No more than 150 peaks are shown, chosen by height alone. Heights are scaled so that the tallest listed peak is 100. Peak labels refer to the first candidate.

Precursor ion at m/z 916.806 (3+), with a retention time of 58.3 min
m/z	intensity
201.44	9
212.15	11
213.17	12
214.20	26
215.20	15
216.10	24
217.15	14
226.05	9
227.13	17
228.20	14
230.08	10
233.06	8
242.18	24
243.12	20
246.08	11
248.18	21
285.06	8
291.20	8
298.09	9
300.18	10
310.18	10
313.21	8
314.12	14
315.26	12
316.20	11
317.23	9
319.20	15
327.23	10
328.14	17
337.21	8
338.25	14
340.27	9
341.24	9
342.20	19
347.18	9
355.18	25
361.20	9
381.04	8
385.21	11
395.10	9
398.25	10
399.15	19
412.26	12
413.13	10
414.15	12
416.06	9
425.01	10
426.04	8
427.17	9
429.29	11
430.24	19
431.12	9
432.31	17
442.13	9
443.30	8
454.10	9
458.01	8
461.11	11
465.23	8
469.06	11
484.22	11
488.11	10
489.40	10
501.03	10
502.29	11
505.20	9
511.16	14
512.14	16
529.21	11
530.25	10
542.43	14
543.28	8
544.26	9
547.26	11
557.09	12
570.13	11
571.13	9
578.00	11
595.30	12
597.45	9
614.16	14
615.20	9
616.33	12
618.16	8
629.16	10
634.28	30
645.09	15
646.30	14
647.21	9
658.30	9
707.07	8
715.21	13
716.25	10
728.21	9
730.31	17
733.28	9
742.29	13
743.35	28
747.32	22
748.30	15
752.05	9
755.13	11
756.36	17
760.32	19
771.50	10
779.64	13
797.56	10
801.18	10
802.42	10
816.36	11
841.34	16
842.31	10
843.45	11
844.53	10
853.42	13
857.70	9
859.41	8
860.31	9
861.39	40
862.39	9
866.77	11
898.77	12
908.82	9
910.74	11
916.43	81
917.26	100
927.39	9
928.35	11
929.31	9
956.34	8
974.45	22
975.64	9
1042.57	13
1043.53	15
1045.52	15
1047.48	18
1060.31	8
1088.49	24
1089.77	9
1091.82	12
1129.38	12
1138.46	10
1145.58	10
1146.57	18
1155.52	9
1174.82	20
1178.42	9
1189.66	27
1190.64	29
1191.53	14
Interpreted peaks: {"248.18": "y2 +TK", "319.20": "y3 +A", "432.31": "y4 +L", "547.26": "y5 +D", "634.28": "y6 +S", "747.32": "y7 +I", "861.39": "y8 +N", "974.45": "y9 +I", "1088.49": "y10 +N", "242.18": "b2 +QL", "355.18": "b3 +I", "412.26": "b4 +G", "760.32": "b7 +SNF", "859.41": "b8 +V", "230.08": "y2-H2O", "529.21": "y5-H2O", "595.30": "b6-H2O", "1155.52": "b11-NH3", "862.39": "y8 13C", "975.64": "y9 13C"}
Likeliest peptide: QLIGSNFVNQAQQTMNINISDLATK (99%)
Mods: none | Formula: C117H194N34O40S | Matched intensity: 17% | Backbone bonds with an ion: 14 of 24 | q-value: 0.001 | Source protein: Putative transport protein YubA (yubA, O32086) | Organism: Bacillus subtilis | Order not shown by the fragments: Q1-L2, S5-F7, N9-M15, T24-K25

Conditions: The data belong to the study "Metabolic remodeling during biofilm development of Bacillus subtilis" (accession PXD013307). The material is from Bacillus subtilis subsp. subtilis NCIB 3610 = ATCC 6051 = DSM 10. Sample conditions: strain: NCIB 3610; material: pellicle biofilm cells; time: 32 h. Protease for the digest: trypsin. Precursors were fragmented using HCD. Low-resolution MS/MS; allow 0.5 m/z on fragment masses.